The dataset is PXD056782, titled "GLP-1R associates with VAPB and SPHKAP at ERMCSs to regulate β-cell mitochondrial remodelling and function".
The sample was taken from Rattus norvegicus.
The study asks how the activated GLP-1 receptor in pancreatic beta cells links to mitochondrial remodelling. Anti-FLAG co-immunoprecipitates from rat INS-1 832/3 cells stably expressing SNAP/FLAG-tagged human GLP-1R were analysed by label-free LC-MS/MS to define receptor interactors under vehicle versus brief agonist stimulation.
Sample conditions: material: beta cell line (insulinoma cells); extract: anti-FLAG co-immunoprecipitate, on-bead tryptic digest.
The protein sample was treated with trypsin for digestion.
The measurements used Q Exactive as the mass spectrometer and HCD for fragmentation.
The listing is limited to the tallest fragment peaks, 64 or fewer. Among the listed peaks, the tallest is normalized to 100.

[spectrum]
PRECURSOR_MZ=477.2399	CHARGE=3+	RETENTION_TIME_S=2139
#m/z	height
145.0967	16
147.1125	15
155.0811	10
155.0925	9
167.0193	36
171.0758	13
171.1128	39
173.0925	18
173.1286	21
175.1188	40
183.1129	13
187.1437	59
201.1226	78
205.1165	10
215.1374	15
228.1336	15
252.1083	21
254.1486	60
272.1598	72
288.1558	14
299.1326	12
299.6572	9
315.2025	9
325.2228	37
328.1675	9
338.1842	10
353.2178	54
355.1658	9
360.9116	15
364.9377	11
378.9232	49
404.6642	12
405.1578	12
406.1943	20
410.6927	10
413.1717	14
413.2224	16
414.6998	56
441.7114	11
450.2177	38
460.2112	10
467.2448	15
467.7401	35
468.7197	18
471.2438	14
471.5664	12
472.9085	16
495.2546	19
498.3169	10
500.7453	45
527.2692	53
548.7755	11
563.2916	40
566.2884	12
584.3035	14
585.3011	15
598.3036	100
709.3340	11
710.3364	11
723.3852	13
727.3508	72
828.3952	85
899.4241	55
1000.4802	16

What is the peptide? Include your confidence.
QSTLTATEANHTR 99%

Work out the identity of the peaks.
145.10: int TA-CO
155.08: int TA-H2O
173.09: int TA
175.12: y1
187.14: int TL-CO
215.14: int TL
252.11: int NH
299.13: b3-H2O
299.66: y5++
355.17: y6-H2O++
406.19: y7-NH3++
413.22: y3
414.70: y7++
441.71: y8-NH3++
450.22: y8++
471.24: parent-H2O+++
471.57: parent-NH3+++
500.75: y9++
527.27: y4
548.78: y10-NH3++
584.30: b6-H2O
598.30: y5
709.33: y6-H2O
727.35: y6
828.40: y7
899.42: y8
1000.48: y9

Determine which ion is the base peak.
m/z 598.3036 = y5; the last 5 residues (ANHTR), charge 1+.